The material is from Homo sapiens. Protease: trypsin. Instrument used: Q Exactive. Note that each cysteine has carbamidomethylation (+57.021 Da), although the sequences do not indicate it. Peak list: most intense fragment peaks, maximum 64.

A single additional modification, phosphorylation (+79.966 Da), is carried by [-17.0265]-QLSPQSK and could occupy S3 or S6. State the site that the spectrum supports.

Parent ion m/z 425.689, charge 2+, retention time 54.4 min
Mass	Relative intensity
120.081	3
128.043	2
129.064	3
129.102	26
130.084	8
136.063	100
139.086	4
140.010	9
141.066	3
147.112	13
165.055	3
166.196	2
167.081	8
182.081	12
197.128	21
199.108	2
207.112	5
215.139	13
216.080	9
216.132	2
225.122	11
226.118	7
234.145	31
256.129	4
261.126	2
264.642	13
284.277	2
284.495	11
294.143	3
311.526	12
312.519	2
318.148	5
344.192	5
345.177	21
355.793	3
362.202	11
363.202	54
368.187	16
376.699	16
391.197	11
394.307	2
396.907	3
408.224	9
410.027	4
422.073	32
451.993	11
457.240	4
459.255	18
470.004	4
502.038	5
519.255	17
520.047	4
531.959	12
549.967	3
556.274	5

Position of the modification: S3. Written out: [-17.0265]-QLS[+79.9663]PQSK. A fit to y2 at 234.145, y3 at 362.202 and y4 at 459.255 is obtained with S3 and not with S6.

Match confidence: very high
Fragment ions:
  234.15 y2
  129.10 y1-H2O
  345.18 y3-NH3
  197.13 a2
  459.26 y4
  519.26 b5-H3PO4
  376.70 prec-H3PO4 2+
  264.64 y5-H3PO4 2+
  147.11 y1
  225.12 b2
  391.20 b4-H3PO4
  362.20 y3
  130.08 y1-NH3
  207.11 b2-H2O
  344.19 y3-H2O
  294.14 b3-H3PO4
  216.13 y2-H2O